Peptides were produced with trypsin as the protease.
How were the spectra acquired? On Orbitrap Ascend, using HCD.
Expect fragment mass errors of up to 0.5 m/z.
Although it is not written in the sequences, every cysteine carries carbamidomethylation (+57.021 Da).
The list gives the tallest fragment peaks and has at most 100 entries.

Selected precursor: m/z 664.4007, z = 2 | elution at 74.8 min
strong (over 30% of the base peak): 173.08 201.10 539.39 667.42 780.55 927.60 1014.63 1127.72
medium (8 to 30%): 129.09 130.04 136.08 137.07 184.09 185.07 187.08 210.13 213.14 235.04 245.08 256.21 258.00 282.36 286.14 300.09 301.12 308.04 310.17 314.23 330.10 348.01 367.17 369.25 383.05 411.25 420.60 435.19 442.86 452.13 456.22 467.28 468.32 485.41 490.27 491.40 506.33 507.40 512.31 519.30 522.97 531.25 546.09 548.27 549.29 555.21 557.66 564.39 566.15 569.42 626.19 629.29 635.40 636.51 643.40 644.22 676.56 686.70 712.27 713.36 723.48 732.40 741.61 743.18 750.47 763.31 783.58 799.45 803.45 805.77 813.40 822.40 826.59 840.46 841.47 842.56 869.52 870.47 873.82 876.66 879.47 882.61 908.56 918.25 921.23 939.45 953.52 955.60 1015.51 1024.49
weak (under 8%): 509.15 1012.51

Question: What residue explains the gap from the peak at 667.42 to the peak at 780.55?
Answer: Spacing 113.13 -> leucine or isoleucine (L/I), residue mass 113.08.

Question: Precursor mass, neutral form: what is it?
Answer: Take the m/z, subtract 1.00728, multiply what remains by 2, and you get 1326.787 Da.

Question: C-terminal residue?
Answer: Arginine (R)

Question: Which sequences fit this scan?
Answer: TVLSFLQAVLAR[Label:13C(6)15N(4)]
How sure: 99%

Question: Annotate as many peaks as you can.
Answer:
- 185.07: y1+
- 256.21: y2+
- 369.25: y3+
- 468.32: y4+
- 539.39: y5+
- 667.42: y6+
- 780.55: y7+
- 927.60: y8+
- 1014.63: y9+
- 1127.72: y10+
- 564.39: y10++
- 201.10: b2+
- 314.23: b3+
- 548.27: b5+
- 643.40: b6-H2O+
- 173.08: a2+
- 286.14: a3+
- 1015.51: y9+ iso1

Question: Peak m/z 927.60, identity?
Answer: You are looking at y8+ at m/z 927.60, which corresponds to the last 8 residues (FLQAVLAR), charge 1+.

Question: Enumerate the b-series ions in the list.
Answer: b2, b3 and b5.

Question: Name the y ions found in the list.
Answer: y1, y2, y3, y4, y5, y6, y7, y8, y9 and y10.